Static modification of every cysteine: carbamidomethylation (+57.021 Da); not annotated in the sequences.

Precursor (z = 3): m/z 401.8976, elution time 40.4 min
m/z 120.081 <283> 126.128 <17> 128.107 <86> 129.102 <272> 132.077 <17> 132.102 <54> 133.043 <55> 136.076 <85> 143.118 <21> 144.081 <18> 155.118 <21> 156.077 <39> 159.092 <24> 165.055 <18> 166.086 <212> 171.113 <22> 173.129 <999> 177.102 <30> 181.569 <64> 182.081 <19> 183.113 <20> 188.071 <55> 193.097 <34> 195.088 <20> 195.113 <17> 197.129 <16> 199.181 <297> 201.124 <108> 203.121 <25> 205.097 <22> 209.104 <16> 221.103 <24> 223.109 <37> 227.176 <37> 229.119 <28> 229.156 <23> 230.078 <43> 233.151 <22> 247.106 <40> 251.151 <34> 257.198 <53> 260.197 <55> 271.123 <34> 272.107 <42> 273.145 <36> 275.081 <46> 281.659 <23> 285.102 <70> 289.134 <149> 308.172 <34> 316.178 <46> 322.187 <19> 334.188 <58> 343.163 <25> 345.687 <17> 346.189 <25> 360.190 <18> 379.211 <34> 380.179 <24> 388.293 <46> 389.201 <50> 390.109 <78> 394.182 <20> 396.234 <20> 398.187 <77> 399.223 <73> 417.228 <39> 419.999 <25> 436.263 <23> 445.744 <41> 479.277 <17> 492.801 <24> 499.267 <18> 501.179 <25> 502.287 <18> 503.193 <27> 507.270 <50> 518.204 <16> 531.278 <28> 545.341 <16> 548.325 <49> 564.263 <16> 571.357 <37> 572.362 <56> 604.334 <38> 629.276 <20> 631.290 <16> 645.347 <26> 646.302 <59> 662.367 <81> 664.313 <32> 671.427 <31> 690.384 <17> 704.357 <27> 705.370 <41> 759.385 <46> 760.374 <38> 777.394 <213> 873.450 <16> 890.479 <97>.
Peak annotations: 173.129: a2, 777.394: y6, 201.124: b2, 890.479: y7, 662.367: y5, 390.109: DNC internal, 133.043: immonium C(cam), 260.197: y2, 132.102: y1, 389.201: y6^2, 548.325: y4, 759.385: y6-18, 388.293: y3, 445.744: y7^2, 417.228: CKK internal, 760.374: y6-17, 503.193: IDNC internal, 645.347: y5-17, 343.163: IDN internal, 183.113: b2-18, 502.287: y8^2, 873.450: y7-17, 518.204: DNCK internal
Call: SIIIDNCKKL
Match probability: 99%
Formula: C52H94N14O16S
Theoretical neutral mass: 1202.6693 Da
Mass error: +1.4 ppm
Matched intensity: 38%
Cleavages seen: 8 of 9
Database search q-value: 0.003
Source protein: Adenylyl cyclase-associated protein 2 (CAP2, P40123)
Position in protein: 372-381
Protein's organism: Homo sapiens

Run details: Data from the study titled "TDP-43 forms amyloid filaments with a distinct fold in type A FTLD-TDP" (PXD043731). Species sampled: Homo sapiens. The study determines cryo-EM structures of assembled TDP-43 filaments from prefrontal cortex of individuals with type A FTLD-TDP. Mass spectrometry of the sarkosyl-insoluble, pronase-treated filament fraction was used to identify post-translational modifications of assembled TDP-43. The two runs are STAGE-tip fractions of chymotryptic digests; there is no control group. The enzyme used for digestion was chymotrypsin. Instrument = Orbitrap Eclipse; fragmentation = HCD.